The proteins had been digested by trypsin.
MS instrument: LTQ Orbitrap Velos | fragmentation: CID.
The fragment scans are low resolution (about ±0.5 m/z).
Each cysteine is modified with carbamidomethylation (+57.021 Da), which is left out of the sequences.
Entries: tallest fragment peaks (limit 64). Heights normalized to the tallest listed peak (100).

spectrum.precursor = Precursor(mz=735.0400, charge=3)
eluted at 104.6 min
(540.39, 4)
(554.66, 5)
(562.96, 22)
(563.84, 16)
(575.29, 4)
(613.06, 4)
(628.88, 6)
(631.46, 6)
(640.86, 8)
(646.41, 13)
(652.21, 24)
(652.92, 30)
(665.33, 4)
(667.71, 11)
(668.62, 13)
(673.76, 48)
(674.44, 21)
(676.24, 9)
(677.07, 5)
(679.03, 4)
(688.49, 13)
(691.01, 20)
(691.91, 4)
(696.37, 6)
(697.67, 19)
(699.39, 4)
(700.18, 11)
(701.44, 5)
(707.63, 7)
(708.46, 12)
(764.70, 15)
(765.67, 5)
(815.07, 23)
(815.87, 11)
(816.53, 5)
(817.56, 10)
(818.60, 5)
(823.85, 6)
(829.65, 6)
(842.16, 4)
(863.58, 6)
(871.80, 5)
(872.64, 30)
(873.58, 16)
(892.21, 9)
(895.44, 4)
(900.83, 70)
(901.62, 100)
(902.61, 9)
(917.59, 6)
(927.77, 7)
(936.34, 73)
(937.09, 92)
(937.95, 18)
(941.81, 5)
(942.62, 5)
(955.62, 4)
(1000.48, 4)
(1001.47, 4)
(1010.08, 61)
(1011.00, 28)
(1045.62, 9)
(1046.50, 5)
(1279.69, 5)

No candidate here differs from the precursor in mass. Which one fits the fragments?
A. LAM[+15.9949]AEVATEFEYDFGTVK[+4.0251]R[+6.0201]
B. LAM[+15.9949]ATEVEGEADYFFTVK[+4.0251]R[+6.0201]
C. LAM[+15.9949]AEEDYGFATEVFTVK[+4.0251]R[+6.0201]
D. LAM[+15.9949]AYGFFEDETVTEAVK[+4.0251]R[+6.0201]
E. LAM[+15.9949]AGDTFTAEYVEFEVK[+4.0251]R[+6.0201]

E = LAM[+15.9949]AGDTFTAEYVEFEVK[+4.0251]R[+6.0201]. Matched ions (b and y): 6 for A, 4 for B, 4 for C, 6 for D and 15 for E.

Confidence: 99%
Peak identities: 688.49 -> y5 | 817.56 -> y6 | 1279.69 -> y10 | 691.01 -> y11²⁺ | 764.70 -> y12²⁺ | 815.07 -> y13²⁺ | 872.64 -> y14²⁺ | 900.83 -> y15²⁺ | 936.34 -> y16²⁺ | 1010.08 -> y17²⁺ | 673.76 -> y17³⁺ | 1045.62 -> y18²⁺ | 697.67 -> y18³⁺ | 575.29 -> b6 | 676.24 -> b7 | 562.96 -> b11²⁺ | 677.07 -> b7 iso1 | 818.60 -> y6 iso1